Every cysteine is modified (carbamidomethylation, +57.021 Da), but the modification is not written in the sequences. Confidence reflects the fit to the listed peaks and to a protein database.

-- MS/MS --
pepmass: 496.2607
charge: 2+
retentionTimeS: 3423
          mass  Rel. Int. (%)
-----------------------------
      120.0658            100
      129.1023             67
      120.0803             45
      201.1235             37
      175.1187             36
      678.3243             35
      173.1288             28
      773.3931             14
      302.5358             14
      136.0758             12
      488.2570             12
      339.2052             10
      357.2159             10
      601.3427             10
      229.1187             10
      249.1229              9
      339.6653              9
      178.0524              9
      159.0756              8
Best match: KVEMLDGVT (0.99)
Elemental formula: C42H74N10O15S
Calculated monoisotopic mass: 990.5056 Da
Error: +1.3 ppm
Explained intensity: 43%
Bonds covered: 5 of 8
Cleavage: one end was not made by the enzyme
Order not fixed by the main ion series: K1-E3, D6-G7
Peak labels: 120.0658 y1; 201.1235 y2-H2O; 229.1187 int VE; 339.2052 b3-H2O; 357.2159 b3; 488.2570 b4; 601.3427 b5; 773.3931 b7

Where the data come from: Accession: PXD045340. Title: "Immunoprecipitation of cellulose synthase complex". The sample originates from Arabidopsis thaliana. Sample details: material: seedlings; genotype: expressing LTi6b-GFP; treatment: control bait LTi6b-GFP; time: 10 days old; extract: GFP-Trap immunoprecipitation, on-bead trypsin digest. Enzyme used for proteolysis: trypsin. Fragmentation: HCD; instrument: Q Exactive.